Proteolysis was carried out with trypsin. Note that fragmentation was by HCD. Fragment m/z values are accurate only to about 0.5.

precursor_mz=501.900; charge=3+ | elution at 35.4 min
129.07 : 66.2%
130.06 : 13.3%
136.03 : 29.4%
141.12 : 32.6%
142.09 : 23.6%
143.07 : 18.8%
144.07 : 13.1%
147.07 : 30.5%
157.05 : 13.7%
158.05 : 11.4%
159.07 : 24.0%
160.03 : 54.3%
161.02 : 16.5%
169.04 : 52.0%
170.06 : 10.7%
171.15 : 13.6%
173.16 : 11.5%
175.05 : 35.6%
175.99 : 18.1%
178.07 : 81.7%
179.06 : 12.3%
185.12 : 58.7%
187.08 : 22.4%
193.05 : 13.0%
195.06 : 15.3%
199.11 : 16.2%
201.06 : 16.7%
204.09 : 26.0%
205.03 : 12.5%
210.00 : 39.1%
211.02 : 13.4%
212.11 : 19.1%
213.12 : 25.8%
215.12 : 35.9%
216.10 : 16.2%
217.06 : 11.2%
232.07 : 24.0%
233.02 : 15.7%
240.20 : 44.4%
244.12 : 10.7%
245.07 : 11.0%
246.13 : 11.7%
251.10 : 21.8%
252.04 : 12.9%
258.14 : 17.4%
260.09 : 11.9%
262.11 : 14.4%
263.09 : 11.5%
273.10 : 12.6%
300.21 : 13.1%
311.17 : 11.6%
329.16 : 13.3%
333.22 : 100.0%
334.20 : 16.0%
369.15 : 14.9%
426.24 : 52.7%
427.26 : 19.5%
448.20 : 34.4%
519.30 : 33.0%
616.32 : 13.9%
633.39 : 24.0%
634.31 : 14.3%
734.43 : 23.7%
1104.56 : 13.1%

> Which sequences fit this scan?
GACPAAADLTNADGTR
Conf.: confident
Close rivals: none close

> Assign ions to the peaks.
y1+ = 175.05, y3+ = 333.22, y4+ = 448.20, y5+ = 519.30, y6+ = 633.39, y7+ = 734.43, y11+ = 1104.56, b2+ = 129.07, b3+ = 232.07, b4+ = 329.16, y2-H2O+ = 258.14, y6-NH3+ = 616.32, b4-H2O+ = 311.17, a3+ = 204.09

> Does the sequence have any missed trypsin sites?
Zero.

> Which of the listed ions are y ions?
y1, y3, y4, y5, y6, y7 and y11.

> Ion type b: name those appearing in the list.
b2, b3 and b4.